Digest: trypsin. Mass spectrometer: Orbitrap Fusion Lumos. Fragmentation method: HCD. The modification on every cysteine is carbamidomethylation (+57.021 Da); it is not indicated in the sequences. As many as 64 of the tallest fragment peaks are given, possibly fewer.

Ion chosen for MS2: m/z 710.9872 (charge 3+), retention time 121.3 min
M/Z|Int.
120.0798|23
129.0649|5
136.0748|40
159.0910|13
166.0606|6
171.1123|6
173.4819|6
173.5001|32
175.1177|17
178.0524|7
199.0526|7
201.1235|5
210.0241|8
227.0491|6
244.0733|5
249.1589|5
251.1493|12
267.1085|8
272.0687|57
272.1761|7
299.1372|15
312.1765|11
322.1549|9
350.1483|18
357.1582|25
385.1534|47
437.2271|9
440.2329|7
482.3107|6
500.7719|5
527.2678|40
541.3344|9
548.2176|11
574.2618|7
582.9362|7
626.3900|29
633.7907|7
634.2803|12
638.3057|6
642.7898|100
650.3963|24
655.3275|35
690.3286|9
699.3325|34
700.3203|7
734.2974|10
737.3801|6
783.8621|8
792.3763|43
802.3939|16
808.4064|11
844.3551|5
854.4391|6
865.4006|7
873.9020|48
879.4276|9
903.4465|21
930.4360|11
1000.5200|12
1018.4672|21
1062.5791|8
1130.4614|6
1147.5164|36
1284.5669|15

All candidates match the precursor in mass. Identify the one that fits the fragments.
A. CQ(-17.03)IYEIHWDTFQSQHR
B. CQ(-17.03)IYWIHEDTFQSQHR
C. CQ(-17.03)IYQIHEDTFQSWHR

B; CQ(-17.03)IYWIHEDTFQSQHR.

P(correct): 0.90
Annotation: {"imm F": 120.0798, "imm Y": 136.0748, "imm W": 159.0910, "y1": 175.1177, "a2": 244.0733, "int IH": 251.1493, "int HE": 267.1085, "b2": 272.0687, "y2": 312.1765, "int YW-CO": 322.1549, "int YW": 350.1483, "a3": 357.1582, "b3": 385.1534, "int WIH": 437.2271, "y3": 440.2329, "y4": 527.2678, "b4": 548.2176, "y9^2+": 574.2618, "y13^3+": 582.9362, "y10-H2O^2+": 633.7907, "y10-NH3^2+": 634.2803, "y5-NH3": 638.3057, "y10^2+": 642.7898, "y5": 655.3275, "y11-H2O^2+": 690.3286, "y11^2+": 699.3325, "b5": 734.2974, "y12-NH3^2+": 783.8621, "y12^2+": 792.3763, "y6": 802.3939, "y13-NH3^2+": 865.4006, "y13^2+": 873.9020, "y7": 903.4465, "y14^2+": 930.4360, "y8": 1018.4672, "y9": 1147.5164, "y10": 1284.5669}